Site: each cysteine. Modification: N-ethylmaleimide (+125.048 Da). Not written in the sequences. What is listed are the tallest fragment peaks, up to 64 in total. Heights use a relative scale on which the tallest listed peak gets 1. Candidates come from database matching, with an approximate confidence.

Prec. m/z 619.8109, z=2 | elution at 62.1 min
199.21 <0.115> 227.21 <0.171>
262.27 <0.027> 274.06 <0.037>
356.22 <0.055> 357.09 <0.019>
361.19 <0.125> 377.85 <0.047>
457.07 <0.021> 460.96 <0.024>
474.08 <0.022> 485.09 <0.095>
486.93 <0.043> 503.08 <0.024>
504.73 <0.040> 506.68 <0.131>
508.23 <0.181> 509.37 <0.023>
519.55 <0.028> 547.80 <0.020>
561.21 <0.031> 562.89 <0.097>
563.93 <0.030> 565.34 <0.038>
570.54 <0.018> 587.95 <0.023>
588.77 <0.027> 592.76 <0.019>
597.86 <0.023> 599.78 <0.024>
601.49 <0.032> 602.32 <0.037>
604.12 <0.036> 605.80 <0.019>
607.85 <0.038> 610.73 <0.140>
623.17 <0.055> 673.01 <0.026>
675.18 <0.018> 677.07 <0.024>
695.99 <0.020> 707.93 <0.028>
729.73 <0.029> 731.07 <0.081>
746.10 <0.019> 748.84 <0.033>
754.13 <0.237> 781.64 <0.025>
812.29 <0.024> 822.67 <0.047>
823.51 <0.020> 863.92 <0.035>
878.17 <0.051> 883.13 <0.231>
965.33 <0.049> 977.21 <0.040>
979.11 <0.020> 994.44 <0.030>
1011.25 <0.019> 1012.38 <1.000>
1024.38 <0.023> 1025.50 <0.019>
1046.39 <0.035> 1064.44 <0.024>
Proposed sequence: IIEEMDFSVR [high]
Elemental formula: C54H87N13O18S | Precursor mass error: +4.8 ppm | Cleavages seen: 8 of 9
Annotation:
| m/z | ion |
|---|---|
| 199.21 | a_2 |
| 227.21 | b_2 |
| 274.06 | y_2 |
| 356.22 | b_3 |
| 357.09 | b_3 13C |
| 361.19 | y_3 |
| 457.07 | a_4 |
| 485.09 | b_4 |
| 506.68 | y_8^2+ |
| 508.23 | y_4 |
| 509.37 | y_4 13C |
| 610.73 | prec-H2O^2+ |
| 623.17 | y_5 |
| 731.07 | b_6 |
| 754.13 | y_6 |
| 878.17 | b_7 |
| 883.13 | y_7 |
| 965.33 | b_8 |
| 994.44 | y_8-H2O |
| 1012.38 | y_8 |
| 1046.39 | b_9-H2O |
| 1064.44 | b_9 |

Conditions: Digestion enzyme: trypsin. Which instrument and fragmentation? Orbitrap Fusion Lumos and CID. The fragment scans are low resolution (about ±0.5 m/z).